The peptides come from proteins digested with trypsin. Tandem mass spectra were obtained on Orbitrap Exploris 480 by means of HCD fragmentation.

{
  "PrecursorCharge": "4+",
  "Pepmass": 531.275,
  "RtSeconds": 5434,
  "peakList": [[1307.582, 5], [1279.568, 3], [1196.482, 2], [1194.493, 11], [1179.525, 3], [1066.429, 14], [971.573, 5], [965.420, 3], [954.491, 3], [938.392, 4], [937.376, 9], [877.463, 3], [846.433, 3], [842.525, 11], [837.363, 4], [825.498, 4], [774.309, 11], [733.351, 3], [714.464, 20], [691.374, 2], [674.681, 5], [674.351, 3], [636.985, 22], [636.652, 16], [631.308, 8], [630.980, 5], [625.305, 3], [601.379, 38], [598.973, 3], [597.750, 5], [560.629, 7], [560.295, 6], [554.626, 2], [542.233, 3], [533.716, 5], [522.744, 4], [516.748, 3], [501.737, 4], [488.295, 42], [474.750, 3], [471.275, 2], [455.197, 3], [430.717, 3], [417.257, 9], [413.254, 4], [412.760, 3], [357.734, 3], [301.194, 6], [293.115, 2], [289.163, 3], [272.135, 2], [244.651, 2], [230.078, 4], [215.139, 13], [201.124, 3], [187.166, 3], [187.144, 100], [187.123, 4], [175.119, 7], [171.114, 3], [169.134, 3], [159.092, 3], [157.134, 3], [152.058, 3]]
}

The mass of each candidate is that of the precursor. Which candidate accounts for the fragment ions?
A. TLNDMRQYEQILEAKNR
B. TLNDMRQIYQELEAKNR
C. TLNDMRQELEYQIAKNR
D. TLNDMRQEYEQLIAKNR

D
Match counts for b and y ions: 12 for A, 10 for B, 12 for C and 15 for D.

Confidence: 99%
Ion assignments: 175.119 = y1 +R | 289.163 = y2 +N | 417.257 = y3 +K | 488.295 = y4 +A | 244.651 = y4(2+) | 601.379 = y5 +I | 301.194 = y5(2+) | 714.464 = y6 +L | 357.734 = y6(2+) | 842.525 = y7 +Q | 971.573 = y8 +E | 560.295 = y13(3+) | 636.652 = y15(3+) +ND | 674.351 = y16(3+) +L | 215.139 = b2 +TL | 272.135 = y2-NH3 | 471.275 = y4-NH3 | 825.498 = y7-NH3 | 413.254 = y7-NH3(2+) | 187.144 = a2 | 230.078 = ND internal | 293.115 = EY internal | 560.629 = y13(3+) 13C | 636.985 = y15(3+) 13C | 674.681 = y16(3+) 13C